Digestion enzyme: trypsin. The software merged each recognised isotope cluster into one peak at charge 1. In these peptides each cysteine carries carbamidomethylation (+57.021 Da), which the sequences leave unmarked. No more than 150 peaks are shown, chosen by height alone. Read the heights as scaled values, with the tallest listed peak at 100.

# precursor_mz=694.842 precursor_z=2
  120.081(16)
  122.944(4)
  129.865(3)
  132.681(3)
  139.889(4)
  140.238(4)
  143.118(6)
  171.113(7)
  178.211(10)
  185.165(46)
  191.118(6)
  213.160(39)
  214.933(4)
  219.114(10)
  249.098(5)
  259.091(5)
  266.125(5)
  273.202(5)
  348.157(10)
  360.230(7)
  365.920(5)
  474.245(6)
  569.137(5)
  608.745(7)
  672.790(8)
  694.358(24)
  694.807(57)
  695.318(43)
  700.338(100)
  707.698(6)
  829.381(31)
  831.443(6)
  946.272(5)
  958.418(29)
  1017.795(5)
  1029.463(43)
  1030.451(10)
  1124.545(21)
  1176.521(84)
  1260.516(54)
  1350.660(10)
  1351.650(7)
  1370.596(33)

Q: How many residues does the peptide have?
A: 12 amino acid residues.

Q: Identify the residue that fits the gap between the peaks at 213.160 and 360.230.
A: The gap amounts to 147.070; the matching residue is phenylalanine (F) at residue mass 147.068.

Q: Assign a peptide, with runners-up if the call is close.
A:
1. VIFAEEPEGQNR [0.99]

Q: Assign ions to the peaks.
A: 700.34 is y6; 1176.52 is y10; 185.17 is a2; 1029.46 is y9; 213.16 is b2; 829.38 is y7; 958.42 is y8; 120.08 is imm(F); 348.16 is internal FAE; 219.11 is internal FA; 360.23 is b3; 474.25 is y4; 191.12 is internal FA-CO; 259.09 is internal EE

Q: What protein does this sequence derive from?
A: Uncharacterized protein LOC113500097 isoform X1 (LOC113500097, A0A7E5W7H3, Trichoplusia ni), residues 1105 to 1116.